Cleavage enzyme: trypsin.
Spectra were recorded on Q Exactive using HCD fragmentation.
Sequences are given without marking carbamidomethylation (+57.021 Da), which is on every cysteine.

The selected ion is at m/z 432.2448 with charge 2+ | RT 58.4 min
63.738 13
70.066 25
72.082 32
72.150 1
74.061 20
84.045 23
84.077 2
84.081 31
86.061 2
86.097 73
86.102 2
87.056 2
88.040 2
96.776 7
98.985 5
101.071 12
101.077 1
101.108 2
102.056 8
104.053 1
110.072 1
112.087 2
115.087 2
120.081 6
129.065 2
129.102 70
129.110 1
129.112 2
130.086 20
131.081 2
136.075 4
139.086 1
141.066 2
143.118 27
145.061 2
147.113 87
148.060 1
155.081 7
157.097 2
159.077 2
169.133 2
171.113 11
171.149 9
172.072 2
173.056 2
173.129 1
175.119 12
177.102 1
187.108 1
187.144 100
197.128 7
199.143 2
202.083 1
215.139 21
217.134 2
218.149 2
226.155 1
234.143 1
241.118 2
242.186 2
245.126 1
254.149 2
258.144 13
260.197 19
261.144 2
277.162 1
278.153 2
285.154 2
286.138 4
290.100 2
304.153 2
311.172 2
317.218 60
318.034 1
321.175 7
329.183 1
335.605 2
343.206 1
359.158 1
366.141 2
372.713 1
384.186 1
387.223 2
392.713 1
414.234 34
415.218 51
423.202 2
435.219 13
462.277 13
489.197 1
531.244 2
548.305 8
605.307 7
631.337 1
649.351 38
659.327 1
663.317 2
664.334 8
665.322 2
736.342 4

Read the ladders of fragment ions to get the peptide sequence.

The precursor at m/z 432.2448, charge 2+, has a neutral mass of 862.475 Da.

y series read C-terminus first; origin at water plus a proton (19.018):
y1 147.113: +128.095 = K
y2 234.143: +87.030 = S
y3 321.175: +87.032 = S
y4 435.219: +114.044 = N
y5 548.305: +113.086 = L/I
y6 649.351: +101.046 = T
Taking the last y ion from MH+ leaves 214.13 = a gap that may be L/I + T (this step gives no order)

Putting the steps together: <214.13>TLNSSK. This is not a full sequence. Mass does not tell L from I, so L stands for either.

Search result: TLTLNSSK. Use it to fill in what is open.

214.13 = TL (calculated 214.132)
The peptide's calculated mass is 862.476 Da.

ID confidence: 99%
Peak identities: 74.061 [a1], 84.081 [imm. K-NH3], 86.097 [imm. L/I], 87.056 [imm. N], 101.108 [imm. K], 129.102 [y1-H2O], 130.086 [y1-NH3], 147.113 [y1], 187.144 [a2], 197.128 [b2-H2O], 215.139 [b2], 234.143 [y2], 304.153 [y3-NH3], 311.172 [int(TLN-H2O)], 321.175 [y3], 329.183 [int(TLN)], 372.713 [y7-H2O 2+], 435.219 [y4], 548.305 [y5], 631.337 [y6-H2O], 649.351 [y6]